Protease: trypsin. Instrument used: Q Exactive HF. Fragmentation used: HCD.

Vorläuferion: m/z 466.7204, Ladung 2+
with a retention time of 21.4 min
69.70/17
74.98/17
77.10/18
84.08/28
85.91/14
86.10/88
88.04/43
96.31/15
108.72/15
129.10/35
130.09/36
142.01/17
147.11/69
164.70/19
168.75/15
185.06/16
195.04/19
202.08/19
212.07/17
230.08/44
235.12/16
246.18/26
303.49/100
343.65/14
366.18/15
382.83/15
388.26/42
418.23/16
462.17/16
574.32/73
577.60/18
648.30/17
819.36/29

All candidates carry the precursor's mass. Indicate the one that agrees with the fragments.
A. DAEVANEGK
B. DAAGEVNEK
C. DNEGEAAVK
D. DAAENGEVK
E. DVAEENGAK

Best fit: C
The b and y ion matches total 1 for A, 1 for B, 5 for C, 2 for D and 1 for E.

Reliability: 99%
Labelled peaks:
84.08	imm(K-NH3)
88.04	a1
129.10	y1-H2O
130.09	y1-NH3
147.11	y1
202.08	a2
212.07	b2-H2O
230.08	b2
246.18	y2
388.26	y4
574.32	y6